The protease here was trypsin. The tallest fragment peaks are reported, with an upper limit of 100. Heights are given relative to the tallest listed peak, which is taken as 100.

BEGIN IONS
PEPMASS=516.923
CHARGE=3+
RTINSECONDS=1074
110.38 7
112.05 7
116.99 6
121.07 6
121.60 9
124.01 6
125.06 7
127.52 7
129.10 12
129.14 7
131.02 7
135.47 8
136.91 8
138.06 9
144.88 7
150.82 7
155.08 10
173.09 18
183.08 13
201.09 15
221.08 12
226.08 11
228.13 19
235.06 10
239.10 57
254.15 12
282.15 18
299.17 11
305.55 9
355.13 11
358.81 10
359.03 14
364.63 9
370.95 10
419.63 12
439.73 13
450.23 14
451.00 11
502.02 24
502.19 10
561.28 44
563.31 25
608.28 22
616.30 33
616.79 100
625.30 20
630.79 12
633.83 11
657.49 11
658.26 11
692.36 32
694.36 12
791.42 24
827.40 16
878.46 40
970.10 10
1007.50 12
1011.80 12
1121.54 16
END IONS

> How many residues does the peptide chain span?
14 residues long.

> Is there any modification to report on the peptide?
No modifications to list.

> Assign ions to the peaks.
563.31 = y5, 692.36 = y6, 791.42 = y7, 878.46 = y8, 439.73 = y8 2+, 1007.50 = y9, 1121.54 = y10, 561.28 = y10 2+, 625.30 = y11 2+, 450.23 = y12 3+, 201.09 = b2, 129.10 = y1-H2O, 616.30 = y11-H2O 2+, 616.79 = y11-NH3 2+, 183.08 = b2-H2O, 282.15 = b3-H2O, 173.09 = a2, 228.13 = VQ internal, 299.17 = AVQ internal

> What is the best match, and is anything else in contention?
EAVQNESVENSSKK - 99%